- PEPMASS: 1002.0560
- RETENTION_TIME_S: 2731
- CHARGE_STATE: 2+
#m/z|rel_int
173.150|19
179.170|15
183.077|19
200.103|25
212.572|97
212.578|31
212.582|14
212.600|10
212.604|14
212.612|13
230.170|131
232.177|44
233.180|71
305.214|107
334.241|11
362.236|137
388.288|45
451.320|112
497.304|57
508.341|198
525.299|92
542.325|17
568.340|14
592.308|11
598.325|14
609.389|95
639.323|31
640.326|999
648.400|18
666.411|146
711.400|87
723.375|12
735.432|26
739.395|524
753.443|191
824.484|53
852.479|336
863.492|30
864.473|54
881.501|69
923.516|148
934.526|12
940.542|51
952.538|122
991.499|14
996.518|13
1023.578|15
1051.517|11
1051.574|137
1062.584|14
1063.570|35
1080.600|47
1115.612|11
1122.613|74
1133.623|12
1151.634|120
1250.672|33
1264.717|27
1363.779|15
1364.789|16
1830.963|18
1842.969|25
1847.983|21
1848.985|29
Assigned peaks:
mz,ion
451.320,y1
508.341,y2
609.389,y3
666.411,y4
753.443,y5
881.501,y6
952.538,y7
1080.600,y8
1151.634,y9
1264.717,y10
1363.779,y11
362.236,b1
525.299,b2
640.326,b3
739.395,b4
852.479,b5
923.516,b6
1051.574,b7
1122.613,b8
1250.672,b9
648.400,y4-H2O
735.432,y5-H2O
863.492,y6-H2O
864.473,y6-NH3
934.526,y7-H2O
1062.584,y8-H2O
1063.570,y8-NH3
1133.623,y9-H2O
334.241,a1
497.304,a2
711.400,a4
824.484,a5
1023.578,a7
200.103,int. AQ
305.214,whole tag
1364.789,y11 isotope
Potential peptides:
1. (+304.21)-GYDVIAQAQSGTGK(+304.21) - very high, 99%
Formula: C75[13C]14H145N19[15N]4O28
Backbone bonds with an ion: 13 of 13
Neutral mass: 2002.097 Da
Residues the ladder does not order: none

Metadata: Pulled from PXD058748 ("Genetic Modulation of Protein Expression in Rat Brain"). Sample origin: Rattus norvegicus. Conditions of this sample: material: whole brain. Proteins were proteolysed with trypsin. MS2 spectra: HCD, acquired on Orbitrap Fusion.